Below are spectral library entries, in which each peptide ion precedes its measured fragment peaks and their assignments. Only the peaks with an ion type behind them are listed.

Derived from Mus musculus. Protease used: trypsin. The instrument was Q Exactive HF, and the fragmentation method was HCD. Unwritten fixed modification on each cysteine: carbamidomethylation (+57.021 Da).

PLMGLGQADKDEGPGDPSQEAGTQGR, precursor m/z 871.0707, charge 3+
* 155.080 -> 35 "internal GP"
* 173.092 -> 73 "internal EA-CO"
* 175.119 -> 136 "y1"
* 183.149 -> 604 "a2"
* 185.092 -> 43 "internal PS"
* 201.087 -> 118 "internal EA"
* 211.144 -> 443 "b2"
* 232.140 -> 56 "y2"
* 245.076 -> 23 "internal DE"
* 270.108 -> 112 "internal PGD"
* 284.122 -> 72 "internal EGP"
* 302.153 -> 43 "internal LMG"
* 327.129 -> 69 "internal GPGD"
* 342.185 -> 81 "b3"
* 399.204 -> 142 "b4"
* 461.247 -> 39 "y4"
* 484.295 -> 93 "a5"
* 512.289 -> 54 "b5"
* 515.748 -> 136 "y10 2+"
* 518.268 -> 153 "y5"
* 589.304 -> 230 "y6"
* 650.297 -> 77 "y13 2+"
* 700.335 -> 147 "y7-H2O"
* 718.346 -> 172 "y7"
* 791.360 -> 82 "b16 2+"
* 828.390 -> 36 "y8-H2O"
* 829.385 -> 83 "y8-NH3"
* 846.402 -> 103 "y8"
* 856.384 -> 59 "y17-NH3 2+"
* 864.892 -> 39 "y17 2+"
* 865.400 -> 48 "precursor-NH3 3+"
* 883.429 -> 45 "b9"
* 933.439 -> 129 "y9"
* 1012.488 -> 65 "y10-H2O"
* 1013.450 -> 92 "y10-NH3"
* 1030.487 -> 999 "y10"
* 1126.543 -> 46 "b11"
* 1135.514 -> 94 "y23 2+"
* 1201.034 -> 100 "y24 2+"
* 1238.574 -> 143 "b12-NH3"
* 1255.592 -> 47 "b12"
* 1256.585 -> 56 "b12 iso1"
* 1299.594 -> 97 "y13"
* 1312.615 -> 58 "b13"
* 1356.607 -> 114 "y14"
* 1485.654 -> 62 "y15"
* 1581.721 -> 65 "b16"
* 1600.667 -> 24 "y16"
Estimated probability: 0.99